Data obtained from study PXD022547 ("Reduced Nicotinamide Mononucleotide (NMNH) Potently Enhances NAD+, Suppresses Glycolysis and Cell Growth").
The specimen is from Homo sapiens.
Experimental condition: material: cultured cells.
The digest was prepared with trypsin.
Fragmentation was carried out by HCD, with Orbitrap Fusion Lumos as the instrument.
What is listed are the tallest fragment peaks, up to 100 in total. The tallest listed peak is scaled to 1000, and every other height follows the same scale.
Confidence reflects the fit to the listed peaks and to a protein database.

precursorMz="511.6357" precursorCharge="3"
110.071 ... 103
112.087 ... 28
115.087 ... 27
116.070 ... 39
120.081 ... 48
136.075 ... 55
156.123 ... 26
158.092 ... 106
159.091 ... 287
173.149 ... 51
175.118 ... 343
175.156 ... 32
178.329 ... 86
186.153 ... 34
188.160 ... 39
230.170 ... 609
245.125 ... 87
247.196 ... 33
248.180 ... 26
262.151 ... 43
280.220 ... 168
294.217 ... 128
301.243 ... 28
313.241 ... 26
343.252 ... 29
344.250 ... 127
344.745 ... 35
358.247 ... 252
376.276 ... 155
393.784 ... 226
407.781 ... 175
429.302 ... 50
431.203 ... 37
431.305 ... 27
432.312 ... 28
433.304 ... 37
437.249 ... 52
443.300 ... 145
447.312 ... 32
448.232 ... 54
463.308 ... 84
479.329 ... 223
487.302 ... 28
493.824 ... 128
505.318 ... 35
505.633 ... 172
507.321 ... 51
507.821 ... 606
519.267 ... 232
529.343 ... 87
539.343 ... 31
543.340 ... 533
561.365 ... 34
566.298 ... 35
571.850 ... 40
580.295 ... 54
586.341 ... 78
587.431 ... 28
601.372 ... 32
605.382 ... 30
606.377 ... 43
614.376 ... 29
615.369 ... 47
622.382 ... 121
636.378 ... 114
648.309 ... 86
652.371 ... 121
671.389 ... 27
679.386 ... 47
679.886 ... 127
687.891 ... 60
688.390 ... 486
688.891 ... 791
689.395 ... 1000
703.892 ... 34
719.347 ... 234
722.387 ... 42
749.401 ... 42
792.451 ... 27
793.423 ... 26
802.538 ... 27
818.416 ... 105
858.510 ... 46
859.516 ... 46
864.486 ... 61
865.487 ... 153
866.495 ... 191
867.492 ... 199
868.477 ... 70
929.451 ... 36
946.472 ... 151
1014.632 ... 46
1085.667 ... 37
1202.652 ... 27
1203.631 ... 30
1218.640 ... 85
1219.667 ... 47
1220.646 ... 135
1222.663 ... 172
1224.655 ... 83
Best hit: [TMT6plex]-K[TMT6plex]QVAEAWSR (confidence 0.99)
PTMs: a TMT 6/10/11-plex tag on the N-terminus and a TMT 6/10/11-plex tag on K1
Precursor error: -1.6 ppm
Organism: Homo sapiens
Observed mass: 1531.885 Da
Fragment ions:
230.170	cleaved tag
507.821	b5++
543.340	b6++
175.118	y1
159.091	imm(W)
358.247	b2++
719.347	y6
519.267	y4
407.781	b3++
505.633	precursor-H2O+++
946.472	y8
443.300	b4++
294.217	b1++
636.378	b7++
158.092	y1-NH3
818.416	y7
245.125	y2-NH3
648.309	y5
448.232	y3
1014.632	b5
262.151	y2
1085.667	b6
431.203	y3-NH3
929.451	y8-NH3
587.431	b1
112.087	imm(R-NH3)